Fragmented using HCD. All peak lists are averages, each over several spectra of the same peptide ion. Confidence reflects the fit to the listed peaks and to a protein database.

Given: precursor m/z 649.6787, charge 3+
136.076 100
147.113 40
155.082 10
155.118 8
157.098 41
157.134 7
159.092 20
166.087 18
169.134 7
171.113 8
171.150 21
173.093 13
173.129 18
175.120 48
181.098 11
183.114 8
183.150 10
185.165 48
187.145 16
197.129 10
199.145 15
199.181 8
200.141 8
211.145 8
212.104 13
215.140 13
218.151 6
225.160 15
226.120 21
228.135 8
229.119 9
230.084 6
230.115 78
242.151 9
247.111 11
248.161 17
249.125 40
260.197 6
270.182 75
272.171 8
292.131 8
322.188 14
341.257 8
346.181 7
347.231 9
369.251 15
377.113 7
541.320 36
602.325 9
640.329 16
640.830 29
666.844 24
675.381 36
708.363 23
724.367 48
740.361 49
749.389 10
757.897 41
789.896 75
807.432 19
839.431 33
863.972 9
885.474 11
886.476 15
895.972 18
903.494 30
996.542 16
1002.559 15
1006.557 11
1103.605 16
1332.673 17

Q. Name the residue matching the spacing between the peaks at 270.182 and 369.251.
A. The step is 99.069; valine (V) has residue mass 99.068 and matches it.

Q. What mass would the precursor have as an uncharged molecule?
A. The value is 1946.014 Da, the product of (m/z − 1.00728) and 3.

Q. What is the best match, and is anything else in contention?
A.
1) GVLVVM(+15.99)NDTVLDGRDVTK (0.99)

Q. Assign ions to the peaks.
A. 147.113 = y1, 248.161 = y2, 347.231 = y3, 675.381 = y6, 903.494 = y8, 1002.559 = y9, 1103.605 = y10, 1332.673 = y12, 666.844 = y12 2+, 740.361 = y13 2+, 789.896 = y14 2+, 839.431 = y15 2+, 895.972 = y16 2+, 157.098 = b2, 270.182 = b3, 369.251 = b4, 885.474 = y8-H2O, 708.363 = y13-CH4SO 2+, 757.897 = y14-CH4SO 2+, 807.432 = y15-CH4SO 2+, 863.972 = y16-CH4SO 2+, 341.257 = a4, 346.181 = internal-VVM(+15.99), 377.113 = internal-M(+15.99)ND

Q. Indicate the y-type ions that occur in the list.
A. y1, y2, y3, y6, y8, y9, y10, y12, y13, y14, y15 and y16.

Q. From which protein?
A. L-asparaginase 2 (ansB, P00805), residues 167 to 184.

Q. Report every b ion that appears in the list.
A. b2, b3 and b4.